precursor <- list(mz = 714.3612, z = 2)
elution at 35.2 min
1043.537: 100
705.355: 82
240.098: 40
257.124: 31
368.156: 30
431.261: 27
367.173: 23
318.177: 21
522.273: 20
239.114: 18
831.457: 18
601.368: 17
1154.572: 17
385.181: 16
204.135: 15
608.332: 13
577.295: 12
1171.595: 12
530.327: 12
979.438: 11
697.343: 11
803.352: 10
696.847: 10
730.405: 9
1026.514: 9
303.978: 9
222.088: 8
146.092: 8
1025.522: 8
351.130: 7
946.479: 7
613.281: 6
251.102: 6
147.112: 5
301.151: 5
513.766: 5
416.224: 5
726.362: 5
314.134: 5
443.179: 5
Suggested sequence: QQQPDTEAVLNGK
Assignment confidence: near certain
Formula: C59H98N18O23 | Calculated mass: 1426.7052 Da | Error: +1.8 ppm | Explained intensity: 86% | Bond coverage: 11 of 12 | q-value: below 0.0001
Fragment ions:
y1: 147.112
y2: 204.135
y3: 318.177
y4: 431.261
y5: 530.327
y6: 601.368
y7: 730.405
y8: 831.457
y9: 946.479
y10: 1043.537
y10^2: 522.273
y11: 1171.595
b2: 257.124
b3: 385.181
y3-NH3: 301.151
y10-H2O: 1025.522
y10-NH3: 1026.514
y11-NH3: 1154.572
y11-H2O^2: 577.295
b2-H2O: 239.114
b2-NH3: 240.098
b3-H2O: 367.173
b3-NH3: 368.156
b9-H2O: 979.438
parent-H2O^2: 705.355
internal-PDT: 314.134
internal-PDTE: 443.179
internal-PDTEAV: 613.281

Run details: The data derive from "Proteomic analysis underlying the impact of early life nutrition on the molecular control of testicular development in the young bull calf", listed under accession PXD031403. The biological material was derived from Bos taurus. The sample: material: testes parenchyma. Cleaved with trypsin. Mass spectrometer: Q Exactive. Fragmentation method: HCD.